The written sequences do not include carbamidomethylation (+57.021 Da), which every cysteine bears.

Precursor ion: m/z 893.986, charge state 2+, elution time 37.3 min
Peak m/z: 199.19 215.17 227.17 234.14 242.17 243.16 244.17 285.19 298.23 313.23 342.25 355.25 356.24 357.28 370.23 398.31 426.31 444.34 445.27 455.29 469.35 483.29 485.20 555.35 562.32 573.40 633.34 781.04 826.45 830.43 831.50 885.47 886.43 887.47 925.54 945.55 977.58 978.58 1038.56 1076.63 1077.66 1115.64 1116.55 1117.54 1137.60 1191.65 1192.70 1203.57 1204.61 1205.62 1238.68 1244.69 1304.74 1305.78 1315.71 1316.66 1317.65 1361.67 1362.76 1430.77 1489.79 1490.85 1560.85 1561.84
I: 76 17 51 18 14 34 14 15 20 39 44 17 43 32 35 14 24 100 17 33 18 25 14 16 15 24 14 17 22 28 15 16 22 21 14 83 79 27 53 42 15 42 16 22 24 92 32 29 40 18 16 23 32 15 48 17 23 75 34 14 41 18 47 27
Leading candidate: IIAGAGLDVFEQEPISK [0.99]
Modifications: none | Chemical formula: C81H131N19O26 | Theoretical neutral mass: 1785.9513 Da | Explained intensity: 52% | Backbone bonds with an ion: 12 of 16 | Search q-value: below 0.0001 | Organism: Nitrosopumilus maritimus | Neutral mass: 1785.957 Da
What each peak is: 234.14 (y2 +SK), 444.34 (y4 +PI), 573.40 (y5 +E), 830.43 (y7 +EQ), 977.58 (y8 +F), 1076.63 (y9 +V), 1191.65 (y10 +D), 1304.74 (y11 +L), 1361.67 (y12 +G), 1489.79 (y14 +GA), 1560.85 (y15 +A), 781.04 (y15(2+)), 227.17 (b2 +II), 298.23 (b3 +A), 355.25 (b4 +G), 426.31 (b5 +A), 483.29 (b6 +G), 555.35 (y5-H2O), 199.19 (a2), 398.31 (a5), 445.27 (y4 isotope), 831.50 (y7 isotope), 978.58 (y8 isotope), 1077.66 (y9 isotope), 1192.70 (y10 isotope), 1305.78 (y11 isotope), 1362.76 (y12 isotope), 1490.85 (y14 isotope), 1561.84 (y15 isotope)

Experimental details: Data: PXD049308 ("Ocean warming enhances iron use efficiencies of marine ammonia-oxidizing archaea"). The sample derives from Nitrosopumilus maritimus SCM1. The protease here was trypsin. The mass spectrometer used for acquisition was Orbitrap Fusion. MS2 resolution: low (0.5 m/z tolerance).